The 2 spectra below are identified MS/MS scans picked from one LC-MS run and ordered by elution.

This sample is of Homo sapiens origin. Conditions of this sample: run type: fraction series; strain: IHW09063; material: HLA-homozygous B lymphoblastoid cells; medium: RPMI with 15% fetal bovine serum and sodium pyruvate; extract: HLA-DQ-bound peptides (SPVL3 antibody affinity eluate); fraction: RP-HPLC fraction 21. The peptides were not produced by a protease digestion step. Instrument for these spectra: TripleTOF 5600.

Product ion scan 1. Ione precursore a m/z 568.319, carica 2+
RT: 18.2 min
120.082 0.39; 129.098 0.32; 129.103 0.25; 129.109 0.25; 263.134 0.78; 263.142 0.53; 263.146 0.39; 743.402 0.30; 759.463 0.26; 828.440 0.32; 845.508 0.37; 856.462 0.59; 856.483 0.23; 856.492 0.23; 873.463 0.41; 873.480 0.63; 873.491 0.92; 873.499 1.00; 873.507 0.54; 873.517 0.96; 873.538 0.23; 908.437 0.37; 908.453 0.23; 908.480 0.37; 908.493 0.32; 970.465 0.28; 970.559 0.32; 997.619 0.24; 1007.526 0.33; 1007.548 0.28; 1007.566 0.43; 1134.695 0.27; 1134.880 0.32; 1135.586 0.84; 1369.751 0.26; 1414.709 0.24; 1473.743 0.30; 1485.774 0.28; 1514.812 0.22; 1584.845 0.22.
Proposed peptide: KVFRVENPF (confidence 0.95)
Elemental formula: C54H82N14O13
Monoisotopic mass: 1134.6186 Da
Bond coverage: 5 of 8
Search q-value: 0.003
Species: Homo sapiens
Marked peaks:
y2	263.142
y7	908.453
y8	1007.526
b6	759.463
b7	873.491
b8	970.559
y6-H2O	743.402
b7-NH3	856.462
a7	845.508
imm. F	120.082

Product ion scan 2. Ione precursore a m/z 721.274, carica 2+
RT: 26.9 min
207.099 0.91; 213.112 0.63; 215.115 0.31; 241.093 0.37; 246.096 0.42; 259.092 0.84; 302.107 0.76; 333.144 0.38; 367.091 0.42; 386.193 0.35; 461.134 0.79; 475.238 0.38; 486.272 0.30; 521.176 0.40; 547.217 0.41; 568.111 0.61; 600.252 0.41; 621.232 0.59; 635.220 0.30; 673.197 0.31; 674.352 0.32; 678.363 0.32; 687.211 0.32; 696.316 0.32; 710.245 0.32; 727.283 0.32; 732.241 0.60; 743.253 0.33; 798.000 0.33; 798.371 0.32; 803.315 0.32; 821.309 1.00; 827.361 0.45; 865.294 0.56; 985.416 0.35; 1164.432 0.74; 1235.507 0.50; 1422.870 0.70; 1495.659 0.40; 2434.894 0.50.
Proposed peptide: EEMMNDAIDDAMG (confidence 0.90)
Elemental formula: C55H88N14O25S3
Monoisotopic mass: 1440.5207 Da
Bond coverage: 6 of 12
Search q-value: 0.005
Species: Homo sapiens
Marked peaks:
y6	621.232
b2	259.092
b4	521.176
b5	635.220
b7	821.309
b10	1164.432
b11	1235.507
b6-H2O	732.241